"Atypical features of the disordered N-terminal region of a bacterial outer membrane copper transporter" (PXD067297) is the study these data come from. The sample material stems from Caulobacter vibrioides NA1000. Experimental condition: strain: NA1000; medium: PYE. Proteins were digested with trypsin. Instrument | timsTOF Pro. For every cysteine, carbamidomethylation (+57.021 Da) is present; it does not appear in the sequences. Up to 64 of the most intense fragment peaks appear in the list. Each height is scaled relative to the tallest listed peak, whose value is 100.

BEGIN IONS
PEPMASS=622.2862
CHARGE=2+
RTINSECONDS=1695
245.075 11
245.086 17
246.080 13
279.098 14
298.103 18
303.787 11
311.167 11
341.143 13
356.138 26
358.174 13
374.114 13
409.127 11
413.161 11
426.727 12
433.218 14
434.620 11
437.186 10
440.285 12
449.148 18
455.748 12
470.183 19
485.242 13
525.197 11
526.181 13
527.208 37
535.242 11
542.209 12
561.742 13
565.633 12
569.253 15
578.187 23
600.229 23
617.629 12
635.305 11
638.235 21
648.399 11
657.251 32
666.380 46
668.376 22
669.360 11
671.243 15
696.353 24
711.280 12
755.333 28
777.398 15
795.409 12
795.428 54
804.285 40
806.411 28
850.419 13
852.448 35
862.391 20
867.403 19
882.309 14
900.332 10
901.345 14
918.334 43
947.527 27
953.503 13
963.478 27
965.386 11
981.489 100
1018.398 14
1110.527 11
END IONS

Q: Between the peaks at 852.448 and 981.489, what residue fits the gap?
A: The difference is 129.041, which corresponds to glutamate (E), residue mass 129.043.

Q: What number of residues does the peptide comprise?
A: It contains 12 residues.

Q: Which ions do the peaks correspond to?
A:
mz,ion
449.148,y4
578.187,y5 +E
804.285,y7 +PE
918.334,y9 +GG
440.285,b5
666.380,b7 +PE
795.428,b8 +E
852.448,b9 +G
981.489,b10 +E
1110.527,b11 +E
245.075,y2-H2O
374.114,y3-H2O
900.332,y9-H2O
963.478,b10-H2O
341.143,GGPE internal
542.209,PEEGE internal

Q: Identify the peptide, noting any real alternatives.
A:
1. LLVGGPEEGEED - 0.99

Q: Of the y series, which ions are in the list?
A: y4, y5, y7 and y9.